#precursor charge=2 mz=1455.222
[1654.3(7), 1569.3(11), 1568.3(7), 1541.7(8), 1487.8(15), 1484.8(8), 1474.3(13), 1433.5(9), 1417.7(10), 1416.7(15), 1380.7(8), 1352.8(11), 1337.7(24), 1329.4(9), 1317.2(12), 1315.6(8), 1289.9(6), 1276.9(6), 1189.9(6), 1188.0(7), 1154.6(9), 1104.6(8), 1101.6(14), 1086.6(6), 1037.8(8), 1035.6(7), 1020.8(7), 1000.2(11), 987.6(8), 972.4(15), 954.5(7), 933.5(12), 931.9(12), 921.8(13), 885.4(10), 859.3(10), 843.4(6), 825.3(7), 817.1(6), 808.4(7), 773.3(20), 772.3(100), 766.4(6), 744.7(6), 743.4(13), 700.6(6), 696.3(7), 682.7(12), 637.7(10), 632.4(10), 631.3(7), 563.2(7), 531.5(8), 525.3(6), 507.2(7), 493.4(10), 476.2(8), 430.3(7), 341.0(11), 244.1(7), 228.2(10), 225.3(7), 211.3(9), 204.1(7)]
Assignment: LNLSNFEDSTLSTATTLESIPSSAGEPK
Match probability: 0.90
Mods: none; Chemical formula: C124H201N31O49; Calculated mass: 2908.4189 Da; Intensity explained: 41%; From protein: Synaptotagmin-7 (Syt7, A0A498WGM0); Organism: Mus musculus; Measured neutral mass: 2908.429 Da
Identified fragments: 228.2 b_2; 244.1 y_2; 341.0 b_3; 430.3 y_4; 525.3 b_5-NH3; 744.7 y_15 2+; 772.3 y_8; 773.3 y_8 isotope; 885.4 y_9; 933.5 b_8; 954.5 y_10-H2O; 972.4 y_10; 1101.6 y_11; 1104.6 b_10-NH3; 1315.6 y_13; 1416.7 y_14; 1417.7 y_14 isotope; 1487.8 y_15

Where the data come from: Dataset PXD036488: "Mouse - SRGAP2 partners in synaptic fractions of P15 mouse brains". Sample organism: Mus musculus. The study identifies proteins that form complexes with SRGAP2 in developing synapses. The sample: strain: Swiss; material: brain synaptic membrane fraction; time: postnatal day 15; extract: co-immunoprecipitation, on-bead tryptic digest. Digestion: trypsin. Instrument: Orbitrap Fusion, HCD. Fragment masses are of low resolution, good to about 0.5 m/z.